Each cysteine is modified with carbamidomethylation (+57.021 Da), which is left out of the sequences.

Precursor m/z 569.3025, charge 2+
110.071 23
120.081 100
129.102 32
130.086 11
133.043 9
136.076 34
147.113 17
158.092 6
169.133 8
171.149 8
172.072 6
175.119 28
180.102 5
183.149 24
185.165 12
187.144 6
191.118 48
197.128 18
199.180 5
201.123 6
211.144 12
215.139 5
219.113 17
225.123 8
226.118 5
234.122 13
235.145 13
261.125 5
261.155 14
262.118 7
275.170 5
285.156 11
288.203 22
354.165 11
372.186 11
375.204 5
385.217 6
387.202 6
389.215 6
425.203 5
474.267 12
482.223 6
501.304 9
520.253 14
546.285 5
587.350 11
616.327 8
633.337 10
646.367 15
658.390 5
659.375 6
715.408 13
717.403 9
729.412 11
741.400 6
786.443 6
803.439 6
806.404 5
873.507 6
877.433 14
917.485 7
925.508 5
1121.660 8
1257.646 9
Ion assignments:
147.113	y1 +K
275.170	y2 +Q
546.285	y5 +AEA
659.375	y6 +L
806.404	y7 +M[+15.9949]
219.113	b2 +FA
129.102	y1-18
130.086	y1-17
191.118	a2
120.081	imm(F)
Best hit: FAIM[+15.9949]LAEAQK
P(correct): 99%
Modifications: oxidation on M4; Chemical formula: C51H84N12O15S; Precursor error: +0.4 ppm; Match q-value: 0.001; Order taken from the database: F1-A2, A6-A8

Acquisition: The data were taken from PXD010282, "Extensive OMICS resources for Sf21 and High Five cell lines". Species listed for the study: Spodoptera frugiperda and Trichoplusia ni. The sample: strain: Sf21; material: cells; extract: tryptic peptides, high pH reversed-phase prefractionated; method: MaxQuant Andromeda peak list, HCD FTMS. Protease for the digest: trypsin. Processing: isotope clusters collapsed and converted to charge 1; other peaks left as measured.